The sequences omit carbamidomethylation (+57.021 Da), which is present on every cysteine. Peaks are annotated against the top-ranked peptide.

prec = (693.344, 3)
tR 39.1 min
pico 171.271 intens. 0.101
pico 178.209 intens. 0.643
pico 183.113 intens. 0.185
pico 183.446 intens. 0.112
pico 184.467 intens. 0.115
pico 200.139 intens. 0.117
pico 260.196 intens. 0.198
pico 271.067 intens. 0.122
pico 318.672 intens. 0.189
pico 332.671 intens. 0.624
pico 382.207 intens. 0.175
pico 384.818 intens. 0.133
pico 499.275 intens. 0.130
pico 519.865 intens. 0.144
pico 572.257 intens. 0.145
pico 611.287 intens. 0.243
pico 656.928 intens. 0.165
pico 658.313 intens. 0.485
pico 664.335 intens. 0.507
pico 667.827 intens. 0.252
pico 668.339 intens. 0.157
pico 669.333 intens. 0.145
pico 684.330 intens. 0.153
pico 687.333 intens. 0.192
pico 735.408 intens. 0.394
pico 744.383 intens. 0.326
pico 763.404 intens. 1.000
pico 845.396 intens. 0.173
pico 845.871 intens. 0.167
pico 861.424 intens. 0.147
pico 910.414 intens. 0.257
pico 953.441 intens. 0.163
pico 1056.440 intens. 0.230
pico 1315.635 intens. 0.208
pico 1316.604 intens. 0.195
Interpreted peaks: y2+ (260.196); y6+ (744.383); y11++ (658.313); b5+ (664.335); b5++ (332.671); b6+ (763.404); b6++ (382.207); b11++ (667.827); b14++ (845.396); a6+ (735.408); precursor-H2O+++ (687.333)
Sequence: RPCLHVPACKDPEEEKL
Assignment confidence: good, 90%
PTMs: only the fixed ones; Molecular formula: C88H144N26O28S2; Monoisotopic mass: 2077.0085 Da; Explained intensity: 50%; Measured neutral mass: 2077.010 Da

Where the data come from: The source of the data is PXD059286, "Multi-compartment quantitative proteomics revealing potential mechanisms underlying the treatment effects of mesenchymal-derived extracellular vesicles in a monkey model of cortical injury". Sample source (organism): Macaca mulatta. Sample conditions: material: depleted plasma; health: cortical injury of primary motor cortex; time: 14 days after injury (before second infusion). The digestion used trypsin. The instrument in this experiment was Orbitrap Fusion Lumos; ions were fragmented by HCD.